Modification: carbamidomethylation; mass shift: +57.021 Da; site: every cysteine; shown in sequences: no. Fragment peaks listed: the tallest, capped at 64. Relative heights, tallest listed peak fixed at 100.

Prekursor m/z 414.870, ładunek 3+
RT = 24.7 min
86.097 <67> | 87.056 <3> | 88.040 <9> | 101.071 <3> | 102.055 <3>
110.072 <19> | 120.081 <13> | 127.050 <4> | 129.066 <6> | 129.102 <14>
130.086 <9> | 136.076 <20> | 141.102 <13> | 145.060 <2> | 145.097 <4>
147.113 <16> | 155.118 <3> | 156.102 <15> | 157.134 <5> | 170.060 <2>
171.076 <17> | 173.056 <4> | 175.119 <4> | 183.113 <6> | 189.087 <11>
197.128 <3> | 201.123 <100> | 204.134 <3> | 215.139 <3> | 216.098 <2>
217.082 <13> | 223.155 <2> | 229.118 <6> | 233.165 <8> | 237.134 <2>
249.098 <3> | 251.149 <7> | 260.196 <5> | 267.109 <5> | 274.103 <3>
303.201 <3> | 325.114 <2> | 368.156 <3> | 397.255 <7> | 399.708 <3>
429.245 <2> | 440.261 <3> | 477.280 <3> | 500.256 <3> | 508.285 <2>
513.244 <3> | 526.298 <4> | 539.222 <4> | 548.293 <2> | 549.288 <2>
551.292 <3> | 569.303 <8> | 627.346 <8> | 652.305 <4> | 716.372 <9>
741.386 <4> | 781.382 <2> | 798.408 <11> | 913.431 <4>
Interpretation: DITDGNTEHLK
Confidence in the match: very high
Other contenders: n/a
Molecular formula: C51H83N15O21; Theoretical neutral mass: 1241.5888 Da; Bond coverage: 9 of 10; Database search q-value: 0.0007; Measured neutral mass: 1241.588 Da; Specificity: one end was not made by the enzyme
Ion assignments: 201.123 = a2; 86.097 = L/I immonium; 110.072 = H immonium; 147.113 = y1; 129.102 = y1-H2O; 217.082 = int. TD; 798.408 = y7; 189.087 = int. TD-CO; 88.040 = a1; 130.086 = y1-NH3; 627.346 = y5; 397.255 = y3; 251.149 = int. HL; 229.118 = b2; 260.196 = y2; 267.109 = int. EH; 526.298 = y4; 173.056 = int. DG; 913.431 = y8; 741.386 = y6; 368.156 = int. TEH; 399.708 = y7^2+; 87.056 = N immonium; 215.139 = int. IT; 197.128 = int. IT-H2O; 102.055 = E immonium; 249.098 = int. EH-H2O; 274.103 = int. TDG; 781.382 = y7-NH3; 223.155 = int. HL-CO; 508.285 = y4-H2O; 145.060 = int. DG-CO; 216.098 = int. NT

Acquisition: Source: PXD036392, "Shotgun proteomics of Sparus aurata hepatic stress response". The origin of the sample is Sparus aurata. Conditions of this sample: material: liver; trial: net handling; time: 45 days. Peptides were produced with trypsin as the protease. Measurements were performed with Q Exactive as the instrument.